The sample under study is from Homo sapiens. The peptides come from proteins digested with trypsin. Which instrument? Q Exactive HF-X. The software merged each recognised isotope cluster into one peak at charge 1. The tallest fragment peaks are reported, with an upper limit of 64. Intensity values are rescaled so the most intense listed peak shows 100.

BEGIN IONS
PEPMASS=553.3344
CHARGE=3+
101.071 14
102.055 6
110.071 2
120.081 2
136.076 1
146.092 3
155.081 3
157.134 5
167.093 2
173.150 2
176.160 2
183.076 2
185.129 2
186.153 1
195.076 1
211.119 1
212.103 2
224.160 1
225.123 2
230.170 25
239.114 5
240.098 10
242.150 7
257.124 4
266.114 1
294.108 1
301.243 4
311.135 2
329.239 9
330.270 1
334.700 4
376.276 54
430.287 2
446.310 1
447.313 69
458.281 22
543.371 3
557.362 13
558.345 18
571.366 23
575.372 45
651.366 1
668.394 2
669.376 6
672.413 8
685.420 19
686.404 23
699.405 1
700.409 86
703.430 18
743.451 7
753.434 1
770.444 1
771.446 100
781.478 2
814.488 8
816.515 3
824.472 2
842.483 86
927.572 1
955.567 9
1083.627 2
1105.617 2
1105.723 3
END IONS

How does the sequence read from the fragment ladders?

Charge 3+ and m/z 553.3344 put the neutral mass of the precursor at 1656.981 Da.

y series, C-terminal residue first, counted from water plus a proton (19.018):
y1 376.276: +357.258 = K(+229.16)
y2 447.313: +71.037 = A
y3 575.372: +128.059 = Q
y4 703.430: +128.058 = Q
y5 816.515: +113.085 = L/I
Interval from the last y ion to the full peptide (MH+): 841.47 = unidentified residues

In the b series, reading runs from the N-terminus and begins at a proton (1.007):
b1 329.239: +328.232 = V with the terminal +229.16
b2 458.281: +129.042 = E
b3 571.366: +113.085 = L/I
b4 700.409: +129.043 = E
b5 771.446: +71.037 = A
b6 842.483: +71.037 = A
b7 955.567: +113.084 = L/I
b8 1083.627: +128.060 = Q
Taking water and the last b ion from MH+ leaves 556.35 = unidentified residues

(+229.16)-VELEAALQQAK(+229.16), calculated mass 1656.982 Da, is the peptide that was matched. These steps cannot tell L from I.

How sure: 99%
Ions assigned: 376.276 -> y1, 447.313 -> y2, 224.160 -> y2^2, 575.372 -> y3, 703.430 -> y4, 816.515 -> y5, 329.239 -> b1, 458.281 -> b2, 571.366 -> b3, 700.409 -> b4, 771.446 -> b5, 842.483 -> b6, 955.567 -> b7, 1083.627 -> b8, 557.362 -> y3-H2O, 558.345 -> y3-NH3, 685.420 -> y4-H2O, 686.404 -> y4-NH3, 753.434 -> b5-H2O, 824.472 -> b6-H2O, 301.243 -> a1, 430.287 -> a2, 543.371 -> a3, 672.413 -> a4, 743.451 -> a5, 814.488 -> a6, 927.572 -> a7, 157.134 -> internal-AL-CO, 185.129 -> internal-AL, 242.150 -> internal-LQ, 257.124 -> internal-QQ, 101.071 -> immonium Q, 102.055 -> immonium E, 230.170 -> whole tag